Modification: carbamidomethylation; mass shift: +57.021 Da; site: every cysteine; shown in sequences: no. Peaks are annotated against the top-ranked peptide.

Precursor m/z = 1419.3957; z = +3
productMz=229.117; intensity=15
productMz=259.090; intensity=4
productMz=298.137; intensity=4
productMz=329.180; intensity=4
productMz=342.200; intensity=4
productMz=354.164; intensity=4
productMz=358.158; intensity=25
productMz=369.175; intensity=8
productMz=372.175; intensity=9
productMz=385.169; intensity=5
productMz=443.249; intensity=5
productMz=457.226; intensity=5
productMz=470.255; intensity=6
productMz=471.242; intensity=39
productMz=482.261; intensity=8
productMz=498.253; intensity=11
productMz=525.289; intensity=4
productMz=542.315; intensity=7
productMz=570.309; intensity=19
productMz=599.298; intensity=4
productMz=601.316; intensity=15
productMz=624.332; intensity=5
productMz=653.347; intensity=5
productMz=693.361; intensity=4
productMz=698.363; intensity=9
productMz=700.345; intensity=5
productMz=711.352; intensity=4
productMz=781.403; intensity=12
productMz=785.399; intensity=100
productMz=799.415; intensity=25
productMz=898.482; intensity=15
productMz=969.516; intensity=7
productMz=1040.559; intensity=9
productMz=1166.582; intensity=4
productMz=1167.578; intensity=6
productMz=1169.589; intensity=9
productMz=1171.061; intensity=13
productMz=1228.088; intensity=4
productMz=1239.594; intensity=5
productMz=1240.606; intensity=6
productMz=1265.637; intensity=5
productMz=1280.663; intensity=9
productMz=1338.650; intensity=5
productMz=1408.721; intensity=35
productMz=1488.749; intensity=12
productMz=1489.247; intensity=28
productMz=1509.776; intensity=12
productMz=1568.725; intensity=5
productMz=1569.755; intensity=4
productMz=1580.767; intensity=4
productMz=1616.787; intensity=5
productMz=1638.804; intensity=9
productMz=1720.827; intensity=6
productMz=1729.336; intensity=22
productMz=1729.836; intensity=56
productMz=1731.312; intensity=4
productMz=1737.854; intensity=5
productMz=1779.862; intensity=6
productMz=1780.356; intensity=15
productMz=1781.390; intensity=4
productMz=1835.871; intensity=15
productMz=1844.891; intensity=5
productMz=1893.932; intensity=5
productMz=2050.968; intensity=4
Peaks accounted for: y5 = 601.316, y7 +PS = 785.399, y8 +I = 898.482, y9 +A = 969.516, y10 +A = 1040.559, y11 +E = 1169.589, y14 +PAA = 1408.721, y15 +T = 1509.776, y16 +E = 1638.804, y28 2+ = 1488.749, b2 +VE = 229.117, b3 +E = 358.158, b4 +L = 471.242, b5 +V = 570.309, b6 +Q = 698.363, b7 +T = 799.415, b11 = 1167.578, b12 +I = 1280.663, b7-H2O = 781.403, a4 = 443.249, a5 = 542.315, internal EE = 259.090, internal PEA = 298.137, internal VQT = 329.180, internal ELV = 342.200, internal EEL-H2O = 354.164, internal PEAA = 369.175, internal EEL = 372.175, internal VEEV = 457.226, internal ELVQ = 470.255, internal PEAAI = 482.261, y28 2+ 13C = 1489.247
ID: VEELVQTPEAAIPEAVEEKVEEVVETPAAEAAIPSPVEEK [high]
Formula: C187H303N43O69 | Precursor mass error: +3.1 ppm | Explained intensity: 65% | Cleavages seen: 17 of 39 | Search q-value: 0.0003 | Source protein: Elongation factor Ts, mitochondrial (EFTS, A0A176WAV9) | Residues: 882-921 | Species: Marchantia polymorpha | Precursor neutral mass: 4255.165 Da | Residues the ladder does not order: V1-E2, P8-A11, P13-V24, P27-A29, P34-S35, P36-K40

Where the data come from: Sample: Marchantia polymorpha. The sample: run type: fraction series; material: thallus with rhizoids; pooled conditions: Tak-1, Tak-2, Mpfer-1, Mpmri-1; extract: strong cation exchange fractionation; fraction: SCX fraction 6. Proteolytic enzyme: trypsin. Instrument = Q Exactive Plus; fragmentation = HCD.